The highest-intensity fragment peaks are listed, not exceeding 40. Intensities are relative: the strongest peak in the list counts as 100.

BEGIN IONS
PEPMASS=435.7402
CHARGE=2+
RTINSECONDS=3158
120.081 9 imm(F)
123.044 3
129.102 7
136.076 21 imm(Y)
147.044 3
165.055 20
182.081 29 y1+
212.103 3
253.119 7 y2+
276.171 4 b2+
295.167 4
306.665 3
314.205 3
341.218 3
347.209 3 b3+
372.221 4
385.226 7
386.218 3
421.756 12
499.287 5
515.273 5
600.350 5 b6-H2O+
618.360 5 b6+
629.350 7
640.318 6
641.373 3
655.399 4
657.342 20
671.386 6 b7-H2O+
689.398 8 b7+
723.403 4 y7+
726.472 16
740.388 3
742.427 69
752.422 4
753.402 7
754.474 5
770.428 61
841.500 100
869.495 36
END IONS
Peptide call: FKAIGTAY - 99%
Calculated mass: 869.4647 Da
Error: +1.3 ppm
Explained intensity: 19%
Cleavages seen: 5 of 7
Source protein: DnaJ homolog subfamily B member 12 (DNAJB12, Q9NXW2)
Residues: 151-158
Neutral mass: 869.466 Da

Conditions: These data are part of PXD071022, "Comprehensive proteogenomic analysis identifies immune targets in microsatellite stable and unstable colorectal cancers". The specimen is from Homo sapiens. The sample: material: primary tumor tissue (colon); clinical group: colorectal adenocarcinoma; extract: HLA class I peptides (W6/32 immunoprecipitation). Peptides analyzed as is, no protease digest. Measurements were performed with Orbitrap Ascend as the instrument.